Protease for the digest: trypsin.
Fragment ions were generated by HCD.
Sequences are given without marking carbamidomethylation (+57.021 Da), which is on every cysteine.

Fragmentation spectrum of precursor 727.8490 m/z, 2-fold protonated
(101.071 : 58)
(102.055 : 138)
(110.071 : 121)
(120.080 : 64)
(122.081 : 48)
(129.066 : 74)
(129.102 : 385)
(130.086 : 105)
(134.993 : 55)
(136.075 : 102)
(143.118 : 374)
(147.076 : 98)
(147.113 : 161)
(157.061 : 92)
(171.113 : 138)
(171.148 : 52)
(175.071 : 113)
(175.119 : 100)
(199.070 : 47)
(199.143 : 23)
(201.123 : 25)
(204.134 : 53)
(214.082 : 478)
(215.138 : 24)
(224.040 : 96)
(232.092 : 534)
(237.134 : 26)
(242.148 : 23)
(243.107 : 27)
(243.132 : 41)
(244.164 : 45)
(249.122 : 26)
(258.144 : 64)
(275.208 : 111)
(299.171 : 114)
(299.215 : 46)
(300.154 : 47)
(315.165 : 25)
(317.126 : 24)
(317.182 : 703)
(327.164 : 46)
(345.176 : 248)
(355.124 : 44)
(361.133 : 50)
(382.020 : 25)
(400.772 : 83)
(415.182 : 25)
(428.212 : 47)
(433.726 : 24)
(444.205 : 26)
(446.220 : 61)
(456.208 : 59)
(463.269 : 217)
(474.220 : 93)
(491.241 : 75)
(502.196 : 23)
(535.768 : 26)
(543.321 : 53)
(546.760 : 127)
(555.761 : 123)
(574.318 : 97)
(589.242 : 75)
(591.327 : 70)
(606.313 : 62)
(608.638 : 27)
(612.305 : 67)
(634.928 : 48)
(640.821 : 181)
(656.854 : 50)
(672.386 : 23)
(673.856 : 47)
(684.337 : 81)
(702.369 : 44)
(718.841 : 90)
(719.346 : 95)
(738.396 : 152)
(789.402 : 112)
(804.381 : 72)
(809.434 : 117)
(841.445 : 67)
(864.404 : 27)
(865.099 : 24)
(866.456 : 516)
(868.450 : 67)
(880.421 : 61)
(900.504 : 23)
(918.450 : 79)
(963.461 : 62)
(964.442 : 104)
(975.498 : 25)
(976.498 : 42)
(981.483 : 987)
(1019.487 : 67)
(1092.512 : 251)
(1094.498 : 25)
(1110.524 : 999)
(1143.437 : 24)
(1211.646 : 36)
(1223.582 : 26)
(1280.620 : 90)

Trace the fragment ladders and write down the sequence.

Precursor m/z 727.8490, charge 2+, neutral mass 1453.683 Da.

From the C-terminus, the y series, with water plus one proton (19.018) as its origin:
y1 147.113: +128.095 = K
y2 275.208: +128.095 = K
y4 463.269: +188.061 = a gap, perhaps G + M, or S + T
y5 591.327: +128.058 = Q
y6 738.396: +147.069 = F
y7 809.434: +71.038 = A
y8 866.456: +57.022 = G
y9 981.483: +115.027 = a gap consistent with D
y10 1110.524: +129.041 = E
y12 1280.620: +170.096 = a gap, perhaps A + V, or G + L/I
How far from the last y ion to MH+? 174.07 = a gap consistent with S + S

b series (read from the N-terminus; start 1.007, a proton):
b2 175.071: +174.064 = a gap consistent with S + S
b3 232.092: +57.021 = G
b4 345.176: +113.084 = L/I
b5 474.220: +129.044 = E
b6 589.242: +115.022 = a gap consistent with D

Together the steps give {174.064}GLE{115.022}GAFQ{188.061}KK, with each open stretch written as its mass. Mass does not tell L from I, so L stands for either.

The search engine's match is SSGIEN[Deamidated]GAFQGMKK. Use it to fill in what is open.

174.064: SS, 174.064 by calculation
115.022: N[Deamidated], 115.027 by calculation
188.061: GM, 188.062 by calculation
Peptide mass: 1453.687 Da (calculated).

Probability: 0.99
Ions assigned: y1 = 147.113, y2 = 275.208, y4 = 463.269, y5 = 591.327, y6 = 738.396, y7 = 809.434, y8 = 866.456, y8(2+) = 433.726, y9 = 981.483, y9(2+) = 491.241, y10 = 1110.524, y10(2+) = 555.761, y11(2+) = 612.305, y12 = 1280.620, y12(2+) = 640.821, y13(2+) = 684.337, b2 = 175.071, b3 = 232.092, b4 = 345.176, b5 = 474.220, b6 = 589.242, y1-H2O = 129.102, y1-NH3 = 130.086, y10-H2O = 1092.512, y10-H2O(2+) = 546.760, b2-H2O = 157.061, b3-H2O = 214.082, b4-H2O = 327.164, b5-H2O = 456.208, a2 = 147.076, a4 = 317.182, parent-H2O(2+) = 718.841, int GA = 129.066, int GI-CO = 143.118, int GI = 171.113, int IE-CO = 215.138, int IE = 243.132, int SGI = 258.144, int GIE = 300.154, int QGM = 317.126, int GIEN[Deamidated] = 415.182, Imm-Q = 101.071, Imm-E = 102.055, Imm-F = 120.080, parent-H2O(2+) M+1 = 719.346